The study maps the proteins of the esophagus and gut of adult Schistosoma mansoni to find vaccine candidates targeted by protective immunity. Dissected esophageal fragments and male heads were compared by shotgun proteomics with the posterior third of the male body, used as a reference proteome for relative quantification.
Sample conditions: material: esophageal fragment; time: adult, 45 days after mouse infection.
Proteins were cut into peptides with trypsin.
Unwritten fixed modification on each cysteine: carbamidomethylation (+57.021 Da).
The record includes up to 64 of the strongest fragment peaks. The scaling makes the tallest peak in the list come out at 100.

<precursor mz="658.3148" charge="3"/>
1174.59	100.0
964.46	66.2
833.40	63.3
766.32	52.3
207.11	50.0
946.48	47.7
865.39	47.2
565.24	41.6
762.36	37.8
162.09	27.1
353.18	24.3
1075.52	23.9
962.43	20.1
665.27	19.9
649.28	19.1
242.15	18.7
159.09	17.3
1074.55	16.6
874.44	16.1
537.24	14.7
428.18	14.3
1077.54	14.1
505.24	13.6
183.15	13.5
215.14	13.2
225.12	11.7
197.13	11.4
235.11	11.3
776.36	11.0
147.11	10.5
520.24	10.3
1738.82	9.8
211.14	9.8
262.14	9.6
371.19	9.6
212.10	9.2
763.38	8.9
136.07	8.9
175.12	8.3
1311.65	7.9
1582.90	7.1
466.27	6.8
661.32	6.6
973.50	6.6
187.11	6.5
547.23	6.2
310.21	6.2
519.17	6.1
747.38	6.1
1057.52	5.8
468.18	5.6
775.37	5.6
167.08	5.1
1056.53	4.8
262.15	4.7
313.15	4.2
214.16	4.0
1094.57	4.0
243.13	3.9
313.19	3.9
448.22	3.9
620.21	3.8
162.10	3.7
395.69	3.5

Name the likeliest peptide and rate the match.
1) FSPNTDHPIVVTCGWDK (near certain, 99%)

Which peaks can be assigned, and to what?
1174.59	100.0 [y10]
964.46	66.2 [y8]
833.40	63.3 [?]
766.32	52.3 [y6]
207.11	50.0 [a2]
946.48	47.7 [?]
865.39	47.2 [y7]
565.24	41.6 [int(PNTDH)]
762.36	37.8 [?]
162.09	27.1 [?]
353.18	24.3 [?]
1075.52	23.9 [?]
962.43	20.1 [?]
665.27	19.9 [y5]
649.28	19.1 [?]
242.15	18.7 [?]
159.09	17.3 [imm W]
1074.55	16.6 [?]
874.44	16.1 [?]
537.24	14.7 [?]
428.18	14.3 [int(PNTD)]
1077.54	14.1 [y9]
505.24	13.6 [y4]
183.15	13.5 [int(PI-CO)]
215.14	13.2 [?]
225.12	11.7 [?]
197.13	11.4 [?]
235.11	11.3 [b2]
776.36	11.0 [?]
147.11	10.5 [y1]
520.24	10.3 [?]
1738.82	9.8 [y15]
211.14	9.8 [int(PI)]
262.14	9.6 [y2]
371.19	9.6 [?]
212.10	9.2 [int(PN)]
763.38	8.9 [?]
136.07	8.9 [?]
175.12	8.3 [?]
1311.65	7.9 [y11]
1582.90	7.1 [?]
466.27	6.8 [?]
661.32	6.6 [?]
973.50	6.6 [?]
187.11	6.5 [?]
547.23	6.2 [?]
310.21	6.2 [int(PIV)]
519.17	6.1 [int(CGWD)]
747.38	6.1 [?]
1057.52	5.8 [?]
468.18	5.6 [int(NTDH)]
775.37	5.6 [?]
167.08	5.1 [?]
1056.53	4.8 [?]
262.15	4.7 [?]
313.15	4.2 [int(PNT)]
214.16	4.0 [?]
1094.57	4.0 [?]
243.13	3.9 [?]
313.19	3.9 [?]
448.22	3.9 [y3]
620.21	3.8 [?]
162.10	3.7 [?]
395.69	3.5 [?]

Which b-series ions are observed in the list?
b2.

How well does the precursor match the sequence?
The error is +3.9 ppm, given a calculated m/z of 658.3122.